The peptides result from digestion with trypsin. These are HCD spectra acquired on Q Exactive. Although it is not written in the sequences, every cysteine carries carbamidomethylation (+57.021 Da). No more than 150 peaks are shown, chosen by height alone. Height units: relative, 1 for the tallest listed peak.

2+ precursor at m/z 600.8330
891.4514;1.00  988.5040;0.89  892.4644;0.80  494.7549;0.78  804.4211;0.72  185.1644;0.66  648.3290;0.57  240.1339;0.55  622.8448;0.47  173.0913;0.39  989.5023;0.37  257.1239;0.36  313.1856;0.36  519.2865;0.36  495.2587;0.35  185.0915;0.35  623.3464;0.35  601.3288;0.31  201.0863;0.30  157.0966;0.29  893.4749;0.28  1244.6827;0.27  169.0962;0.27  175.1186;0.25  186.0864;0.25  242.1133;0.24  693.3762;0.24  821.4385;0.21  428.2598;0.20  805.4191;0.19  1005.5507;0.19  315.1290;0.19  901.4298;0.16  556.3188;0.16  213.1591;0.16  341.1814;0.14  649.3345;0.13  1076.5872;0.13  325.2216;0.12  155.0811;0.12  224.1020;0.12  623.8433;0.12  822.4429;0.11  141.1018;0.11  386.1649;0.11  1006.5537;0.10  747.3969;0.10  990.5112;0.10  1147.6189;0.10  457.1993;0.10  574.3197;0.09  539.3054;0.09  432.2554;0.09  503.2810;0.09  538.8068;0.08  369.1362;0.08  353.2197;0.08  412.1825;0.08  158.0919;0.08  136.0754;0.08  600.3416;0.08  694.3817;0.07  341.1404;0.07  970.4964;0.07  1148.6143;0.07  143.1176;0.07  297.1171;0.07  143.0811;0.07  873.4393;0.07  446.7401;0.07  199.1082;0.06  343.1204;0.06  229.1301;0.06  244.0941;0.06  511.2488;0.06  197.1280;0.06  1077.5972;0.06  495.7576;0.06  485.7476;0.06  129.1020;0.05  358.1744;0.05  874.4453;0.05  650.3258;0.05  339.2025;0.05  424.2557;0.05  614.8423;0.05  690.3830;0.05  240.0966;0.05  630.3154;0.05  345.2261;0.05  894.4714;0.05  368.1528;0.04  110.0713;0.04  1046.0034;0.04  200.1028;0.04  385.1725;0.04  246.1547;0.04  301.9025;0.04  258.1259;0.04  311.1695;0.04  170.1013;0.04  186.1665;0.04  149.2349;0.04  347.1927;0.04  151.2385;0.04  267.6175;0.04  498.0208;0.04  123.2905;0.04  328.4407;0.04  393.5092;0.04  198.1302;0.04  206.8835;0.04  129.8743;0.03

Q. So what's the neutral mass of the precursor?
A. With 1.00728 as the proton mass, (m/z − 1.00728) × 2 = 1199.651 Da.

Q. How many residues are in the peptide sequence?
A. It has 12 residues.

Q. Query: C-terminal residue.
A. Arginine, i.e. R.

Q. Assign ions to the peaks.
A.
175.1186 → y1+ +R
246.1547 → y2+ +A
345.2261 → y3+ +V
432.2554 → y4+ +S
519.2865 → y5+ +S
648.3290 → y6+ +E
747.3969 → y7+ +V
804.4211 → y8+ +G
891.4514 → y9+ +S
988.5040 → y10+ +P
494.7549 → y10++
213.1591 → b2+ +VL
158.0919 → y1-NH3+
229.1301 → y2-NH3+
630.3154 → y6-H2O+
873.4393 → y9-H2O+
970.4964 → y10-H2O+
485.7476 → y10-H2O++
185.1644 → a2+
129.1020 → internal-GV-CO
157.0966 → internal-GV
185.0915 → internal-PS
224.1020 → internal-PSG-H2O
242.1133 → internal-PSG
341.1814 → internal-PSGV
186.1665 → a2+ isotope
495.2587 → y10++ isotope
495.7576 → y10++ 2nd isotope
649.3345 → y6+ isotope
805.4191 → y8+ isotope
874.4453 → y9-H2O+ isotope
989.5023 → y10+ isotope
990.5112 → y10+ 2nd isotope

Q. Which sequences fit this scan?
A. VLPSGVESSVAR
How sure: 99%
Other contenders: -